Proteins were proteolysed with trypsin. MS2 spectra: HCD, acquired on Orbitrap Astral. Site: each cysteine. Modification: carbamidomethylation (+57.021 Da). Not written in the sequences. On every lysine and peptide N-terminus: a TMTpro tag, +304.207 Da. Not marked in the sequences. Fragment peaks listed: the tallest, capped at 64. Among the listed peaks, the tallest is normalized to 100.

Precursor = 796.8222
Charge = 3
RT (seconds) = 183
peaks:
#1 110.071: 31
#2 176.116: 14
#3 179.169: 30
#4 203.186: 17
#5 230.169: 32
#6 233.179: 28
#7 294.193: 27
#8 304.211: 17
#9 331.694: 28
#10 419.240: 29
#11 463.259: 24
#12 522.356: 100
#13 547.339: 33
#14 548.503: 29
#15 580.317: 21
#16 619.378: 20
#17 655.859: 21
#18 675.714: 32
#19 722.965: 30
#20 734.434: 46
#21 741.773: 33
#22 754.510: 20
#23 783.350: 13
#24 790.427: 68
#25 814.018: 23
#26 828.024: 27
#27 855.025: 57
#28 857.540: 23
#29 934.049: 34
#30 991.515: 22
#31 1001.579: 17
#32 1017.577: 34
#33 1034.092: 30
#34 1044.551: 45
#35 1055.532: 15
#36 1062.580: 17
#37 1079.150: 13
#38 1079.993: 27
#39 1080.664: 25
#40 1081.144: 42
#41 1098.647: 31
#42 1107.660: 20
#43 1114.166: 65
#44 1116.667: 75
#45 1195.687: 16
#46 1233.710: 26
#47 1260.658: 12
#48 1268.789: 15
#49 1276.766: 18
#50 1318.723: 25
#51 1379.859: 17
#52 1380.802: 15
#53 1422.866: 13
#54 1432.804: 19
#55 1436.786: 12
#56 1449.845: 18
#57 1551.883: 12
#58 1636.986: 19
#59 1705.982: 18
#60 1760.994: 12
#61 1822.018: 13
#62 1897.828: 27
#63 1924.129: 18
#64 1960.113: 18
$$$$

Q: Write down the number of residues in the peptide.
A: It has 11 residues.

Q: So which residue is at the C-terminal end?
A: Residue: lysine (K).

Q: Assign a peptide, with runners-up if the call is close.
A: LEAGDKKPDAK
Est. probability: 95%

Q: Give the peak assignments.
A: y2 = 522.356 | b5 = 790.427 | y4 = 734.434 | b9²⁺ = 934.049 | b2 = 547.339 | b7²⁺ = 828.024 | y7²⁺ = 857.540 | y3-H2O = 619.378

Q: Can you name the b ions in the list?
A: b2, b5, b7 and b9.

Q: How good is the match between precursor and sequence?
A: We calculate m/z 796.8250, so the error is -3.5 ppm.

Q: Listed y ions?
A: y2, y4 and y7.

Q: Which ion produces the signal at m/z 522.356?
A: m/z: 522.356 | Ion: y2 | Description: the last 2 residues (AK), charge 1+